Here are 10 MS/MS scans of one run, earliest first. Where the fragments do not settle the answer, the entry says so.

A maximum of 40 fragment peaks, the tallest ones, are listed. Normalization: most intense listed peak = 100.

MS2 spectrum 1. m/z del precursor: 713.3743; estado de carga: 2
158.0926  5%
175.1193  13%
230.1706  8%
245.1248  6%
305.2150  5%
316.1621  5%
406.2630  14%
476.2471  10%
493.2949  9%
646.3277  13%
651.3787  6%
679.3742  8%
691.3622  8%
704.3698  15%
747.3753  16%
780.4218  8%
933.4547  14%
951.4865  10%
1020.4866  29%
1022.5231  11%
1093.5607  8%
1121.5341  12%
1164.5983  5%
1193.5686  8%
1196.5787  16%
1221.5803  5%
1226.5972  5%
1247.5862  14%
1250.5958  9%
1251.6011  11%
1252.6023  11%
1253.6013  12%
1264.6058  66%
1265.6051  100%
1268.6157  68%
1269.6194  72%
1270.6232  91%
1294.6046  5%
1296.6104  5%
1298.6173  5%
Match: (tmtpro)-TSWTGGGAAASR
Probability: 99%
Mods: a TMTpro tag on the N-terminus | Backbone bonds with an ion: 9 of 11 | Protein's organism: Achromobacter lyticus
Matched peaks: 158.0926: y1-NH3; 175.1193: y1; 245.1248: y2-NH3; 305.2150: whole tag; 316.1621: y3-NH3; 406.2630: b1; 493.2949: b2; 646.3277: y8; 651.3787: a3; 679.3742: b3; 704.3698: precursor-H2O++; 747.3753: y9; 780.4218: b4; 933.4547: y10; 951.4865: b7; 1020.4866: y11; 1022.5231: b8; 1093.5607: b9; 1164.5983: b10

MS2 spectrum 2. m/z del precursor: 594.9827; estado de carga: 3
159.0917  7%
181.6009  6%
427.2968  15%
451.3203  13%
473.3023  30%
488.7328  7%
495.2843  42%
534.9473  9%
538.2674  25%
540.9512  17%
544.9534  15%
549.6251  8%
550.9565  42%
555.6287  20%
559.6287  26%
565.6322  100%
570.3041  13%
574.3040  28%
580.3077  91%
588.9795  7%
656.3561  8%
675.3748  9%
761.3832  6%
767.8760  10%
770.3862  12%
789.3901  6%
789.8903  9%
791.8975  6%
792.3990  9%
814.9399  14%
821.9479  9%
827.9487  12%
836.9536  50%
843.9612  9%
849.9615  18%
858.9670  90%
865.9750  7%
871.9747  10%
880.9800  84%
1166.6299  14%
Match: no peptide assigned

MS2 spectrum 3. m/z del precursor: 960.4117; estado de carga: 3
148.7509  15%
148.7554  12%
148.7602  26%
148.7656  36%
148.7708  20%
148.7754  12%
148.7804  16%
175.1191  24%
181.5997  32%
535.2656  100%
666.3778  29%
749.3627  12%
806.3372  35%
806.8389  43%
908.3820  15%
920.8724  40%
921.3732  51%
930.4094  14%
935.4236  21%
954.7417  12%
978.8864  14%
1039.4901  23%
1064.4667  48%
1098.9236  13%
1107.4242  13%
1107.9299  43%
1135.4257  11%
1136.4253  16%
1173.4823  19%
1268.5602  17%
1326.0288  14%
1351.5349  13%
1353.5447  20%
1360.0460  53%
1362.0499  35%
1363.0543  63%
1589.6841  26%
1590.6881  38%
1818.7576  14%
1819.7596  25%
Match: (tmtpro)-FVDEEDGGDGQAGPDEGEVDSC(cam)LR + a sodium ion in place of a proton (+21.982 Da) (site open)
Probability: 40%
Matched peaks: 175.1191: y1; 535.2656: y4; 666.3778: b3; 749.3627: y6; 920.8724: y18++; 921.3732: y18++ isotope; 935.4236: y8; 954.7417: precursor-NH3+++; 1039.4901: b6; 1064.4667: y9; 1098.9236: y21-NH3++; 1107.4242: y21++; 1589.6841: y15; 1590.6881: y15 isotope

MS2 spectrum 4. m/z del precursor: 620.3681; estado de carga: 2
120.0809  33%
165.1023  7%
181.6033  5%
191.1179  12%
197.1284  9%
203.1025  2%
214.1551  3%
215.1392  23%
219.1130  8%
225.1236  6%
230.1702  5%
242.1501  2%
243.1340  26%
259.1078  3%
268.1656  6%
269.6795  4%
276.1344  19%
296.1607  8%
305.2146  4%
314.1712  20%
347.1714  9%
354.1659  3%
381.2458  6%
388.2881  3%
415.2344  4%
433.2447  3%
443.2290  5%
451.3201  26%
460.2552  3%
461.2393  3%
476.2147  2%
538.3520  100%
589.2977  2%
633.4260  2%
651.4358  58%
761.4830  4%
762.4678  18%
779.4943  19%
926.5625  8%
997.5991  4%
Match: ELAFQISK(tmtpro)
Probability: 98%
Mods: a TMTpro tag on K8 | Backbone bonds with an ion: 6 of 7
Matched peaks: 120.0809: imm F; 191.1179: int. AF-CO; 214.1551: int. QI-CO; 215.1392: a2; 219.1130: int. AF; 225.1236: b2-H2O; 242.1501: int. QI; 243.1340: b2; 276.1344: int. FQ; 296.1607: b3-H2O; 305.2146: whole tag; 314.1712: b3; 347.1714: int. AFQ; 381.2458: y4-H2O++; 433.2447: a4; 443.2290: b4-H2O; 451.3201: y1; 460.2552: int. LAFQ; 461.2393: b4; 538.3520: y2; 589.2977: b5; 633.4260: y3-H2O; 651.4358: y3; 761.4830: y4-H2O; 762.4678: y4-NH3; 779.4943: y4; 926.5625: y5; 997.5991: y6

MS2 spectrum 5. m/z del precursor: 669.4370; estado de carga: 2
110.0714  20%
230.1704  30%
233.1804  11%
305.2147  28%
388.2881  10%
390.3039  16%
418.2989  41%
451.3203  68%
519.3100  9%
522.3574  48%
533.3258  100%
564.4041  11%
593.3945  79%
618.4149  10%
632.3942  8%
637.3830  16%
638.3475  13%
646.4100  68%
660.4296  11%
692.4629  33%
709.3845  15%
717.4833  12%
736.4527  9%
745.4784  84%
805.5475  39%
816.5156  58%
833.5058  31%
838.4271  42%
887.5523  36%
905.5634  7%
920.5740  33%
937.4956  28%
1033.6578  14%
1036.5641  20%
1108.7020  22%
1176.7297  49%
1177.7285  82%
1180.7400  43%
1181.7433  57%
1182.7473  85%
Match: (tmtpro)-LDLVAAK(tmtpro)
Probability: 99%
Mods: a TMTpro tag on the N-terminus and a TMTpro tag on K7 | Backbone bonds with an ion: 6 of 6 | Protein's organism: Mus musculus
Matched peaks: 305.2147: whole tag; 390.3039: a1; 418.2989: b1; 451.3203: y1; 522.3574: y2; 533.3258: b2; 593.3945: y3; 618.4149: a3; 646.4100: b3; 660.4296: precursor-H2O++; 692.4629: y4; 717.4833: a4; 745.4784: b4; 805.5475: y5; 816.5156: b5; 887.5523: b6; 920.5740: y6

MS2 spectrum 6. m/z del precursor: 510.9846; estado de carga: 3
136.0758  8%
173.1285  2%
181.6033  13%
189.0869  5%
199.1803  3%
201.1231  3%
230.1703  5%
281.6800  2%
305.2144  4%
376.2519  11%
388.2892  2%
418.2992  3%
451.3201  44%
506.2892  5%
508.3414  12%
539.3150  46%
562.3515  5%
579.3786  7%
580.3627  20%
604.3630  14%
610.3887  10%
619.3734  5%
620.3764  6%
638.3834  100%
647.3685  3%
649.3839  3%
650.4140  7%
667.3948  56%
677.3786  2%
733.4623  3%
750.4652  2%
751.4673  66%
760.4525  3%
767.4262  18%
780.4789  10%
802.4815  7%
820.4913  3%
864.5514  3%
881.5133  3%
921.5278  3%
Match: (tmtpro)-AYVLLSEK(tmtpro)
Probability: 99%
Mods: a TMTpro tag on the N-terminus and a TMTpro tag on K8 | Backbone bonds with an ion: 7 of 7 | Protein's organism: Mus musculus
Matched peaks: 136.0758: imm Y; 173.1285: int. LS-CO; 201.1231: int. LS; 281.6800: y2-H2O++; 305.2144: whole tag; 376.2519: b1; 451.3201: y1; 539.3150: b2; 562.3515: y2-H2O; 580.3627: y2; 610.3887: a3; 620.3764: b3-H2O; 638.3834: b3; 649.3839: y3-H2O; 667.3948: y3; 733.4623: b4-H2O; 751.4673: b4; 780.4789: y4; 864.5514: b5

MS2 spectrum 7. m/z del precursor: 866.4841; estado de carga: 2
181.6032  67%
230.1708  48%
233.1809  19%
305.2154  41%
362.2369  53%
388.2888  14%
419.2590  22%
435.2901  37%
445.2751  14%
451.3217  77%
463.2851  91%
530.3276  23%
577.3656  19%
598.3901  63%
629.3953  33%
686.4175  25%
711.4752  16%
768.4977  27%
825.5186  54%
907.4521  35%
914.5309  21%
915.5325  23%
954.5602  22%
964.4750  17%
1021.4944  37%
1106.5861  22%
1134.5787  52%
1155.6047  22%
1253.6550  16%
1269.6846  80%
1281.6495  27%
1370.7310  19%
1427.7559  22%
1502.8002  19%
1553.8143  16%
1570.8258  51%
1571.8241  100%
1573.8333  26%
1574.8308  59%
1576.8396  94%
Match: (tmtpro)-GTPW(diox)EGGLFK(tmtpro)
Probability: 90%
Mods: a TMTpro tag on the N-terminus, dioxidation on W4 and a TMTpro tag on K10 | Backbone bonds with an ion: 8 of 9 | Protein's organism: Mus musculus
Matched peaks: 305.2154: whole tag; 362.2369: b1; 435.2901: a2; 445.2751: b2-H2O; 451.3217: y1; 463.2851: b2; 598.3901: y2; 711.4752: y3; 768.4977: y4; 825.5186: y5; 907.4521: b5; 954.5602: y6; 964.4750: b6; 1021.4944: b7; 1106.5861: a8; 1134.5787: b8; 1155.6047: y7-NH3; 1253.6550: a9; 1269.6846: y8; 1281.6495: b9; 1370.7310: y9

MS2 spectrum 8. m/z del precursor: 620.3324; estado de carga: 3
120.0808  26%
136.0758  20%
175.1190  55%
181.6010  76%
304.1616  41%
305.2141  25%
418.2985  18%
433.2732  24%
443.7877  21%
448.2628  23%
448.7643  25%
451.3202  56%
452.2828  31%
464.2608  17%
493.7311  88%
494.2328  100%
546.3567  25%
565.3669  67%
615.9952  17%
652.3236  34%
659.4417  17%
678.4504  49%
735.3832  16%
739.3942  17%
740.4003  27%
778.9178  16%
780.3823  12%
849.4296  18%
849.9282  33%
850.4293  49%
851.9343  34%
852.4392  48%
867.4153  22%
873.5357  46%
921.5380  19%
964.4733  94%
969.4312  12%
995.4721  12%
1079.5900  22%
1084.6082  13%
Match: (tmtpro)-FILADGASQGMAAFR
Probability: 99%
Mods: a TMTpro tag on the N-terminus | Backbone bonds with an ion: 10 of 14 | Protein's organism: Mus musculus
Matched peaks: 120.0808: imm F; 175.1190: y1; 305.2141: whole tag; 452.2828: b1; 464.2608: y4; 565.3669: b2; 652.3236: y6; 678.4504: b3; 780.3823: y7; 867.4153: y8; 921.5380: b6; 995.4721: y10

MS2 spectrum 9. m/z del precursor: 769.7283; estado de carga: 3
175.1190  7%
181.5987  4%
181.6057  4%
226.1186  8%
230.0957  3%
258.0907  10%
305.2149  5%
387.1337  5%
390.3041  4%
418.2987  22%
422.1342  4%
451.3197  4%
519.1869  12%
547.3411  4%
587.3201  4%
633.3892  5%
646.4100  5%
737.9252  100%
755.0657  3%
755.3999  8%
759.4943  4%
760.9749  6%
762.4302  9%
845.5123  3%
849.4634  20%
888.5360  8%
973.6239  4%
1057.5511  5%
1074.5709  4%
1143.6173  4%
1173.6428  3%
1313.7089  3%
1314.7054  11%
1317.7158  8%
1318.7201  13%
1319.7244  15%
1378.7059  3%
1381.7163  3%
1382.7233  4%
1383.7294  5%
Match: (tmtpro)-LSQESPQVLLNQFPC(cam)EN
Probability: 99%
Mods: a TMTpro tag on the N-terminus and carbamidomethylation on C15 | Backbone bonds with an ion: 8 of 16 | Protein's organism: Mus musculus
Matched peaks: 305.2149: whole tag; 387.1337: int. PC(cam)E; 390.3041: a1; 418.2987: b1; 422.1342: y3; 519.1869: y4; 633.3892: b3; 762.4302: b4; 849.4634: b5; 1057.5511: b7-NH3; 1074.5709: b7; 1173.6428: b8

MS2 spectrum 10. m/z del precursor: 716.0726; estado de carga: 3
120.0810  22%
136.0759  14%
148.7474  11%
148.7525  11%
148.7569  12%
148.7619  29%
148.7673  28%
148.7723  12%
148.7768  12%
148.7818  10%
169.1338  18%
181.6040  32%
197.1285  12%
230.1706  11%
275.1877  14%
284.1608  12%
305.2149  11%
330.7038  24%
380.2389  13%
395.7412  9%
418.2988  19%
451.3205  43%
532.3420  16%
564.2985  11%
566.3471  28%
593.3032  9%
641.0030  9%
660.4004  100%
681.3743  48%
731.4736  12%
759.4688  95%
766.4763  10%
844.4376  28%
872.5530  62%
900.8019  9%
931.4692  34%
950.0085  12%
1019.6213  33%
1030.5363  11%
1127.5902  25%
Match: (tmtpro)-LNQVIFPVSYN(deam)DK(tmtpro)
Probability: 99%
Mods: a TMTpro tag on the N-terminus, deamidation on N11 and a TMTpro tag on K13 | Backbone bonds with an ion: 12 of 12 | Protein's organism: Mus musculus
Matched peaks: 120.0810: imm F; 136.0759: imm Y; 169.1338: int. PV-CO; 197.1285: int. PV; 284.1608: int. PVS; 305.2149: whole tag; 418.2988: b1; 451.3205: y1; 532.3420: b2; 564.2985: y7++; 566.3471: y2; 660.4004: b3; 681.3743: y3; 731.4736: a4; 759.4688: b4; 844.4376: y4; 872.5530: b5; 931.4692: y5; 1019.6213: b6; 1030.5363: y6; 1127.5902: y7

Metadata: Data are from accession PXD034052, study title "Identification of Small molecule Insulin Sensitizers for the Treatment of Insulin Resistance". The analysed material came from Mus musculus. Conditions of this sample: multiplex: pooled TMTpro-16plex channels of mixed experimental conditions. Enzymatic digestion was performed using trypsin. The peptide ions were fragmented by HCD; the mass spectrometer was Orbitrap Eclipse.